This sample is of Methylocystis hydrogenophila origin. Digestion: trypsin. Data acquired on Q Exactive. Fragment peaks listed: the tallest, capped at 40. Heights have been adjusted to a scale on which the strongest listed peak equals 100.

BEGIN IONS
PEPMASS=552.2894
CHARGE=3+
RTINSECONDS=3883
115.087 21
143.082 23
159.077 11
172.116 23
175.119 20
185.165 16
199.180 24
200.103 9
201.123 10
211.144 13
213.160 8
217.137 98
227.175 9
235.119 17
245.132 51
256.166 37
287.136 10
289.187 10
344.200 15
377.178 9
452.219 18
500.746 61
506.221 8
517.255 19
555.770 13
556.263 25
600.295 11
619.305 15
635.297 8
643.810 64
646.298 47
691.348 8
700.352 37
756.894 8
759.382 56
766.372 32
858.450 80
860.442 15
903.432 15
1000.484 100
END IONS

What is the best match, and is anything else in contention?
1) AALLSAQPHFLESDR (very high)

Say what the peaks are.
* 1000.484 = y8
* 643.810 = y11^2+
* 500.746 = y8^2+
* 700.352 = y12^2+
* 256.166 = b3
* 766.372 = y6
* 556.263 = y9-NH3^2+
* 199.180 = int LL-CO
* 143.082 = b2
* 115.087 = a2
* 175.119 = y1
* 452.219 = y7^2+
* 235.119 = int PH
* 619.305 = y5
* 903.432 = y7
* 555.770 = y9-H2O^2+
* 159.077 = int SA
* 600.295 = y10^2+
* 287.136 = int SAQ
* 201.123 = int LS
* 227.175 = int LL
* 377.178 = y3
* 200.103 = int AQ
* 506.221 = y4
* 691.348 = y12-H2O^2+
* 635.297 = y11-NH3^2+
* 756.894 = y13^2+

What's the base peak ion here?
The peak at m/z 1000.484 is y8: the last 8 residues (PHFLESDR), charge 1+.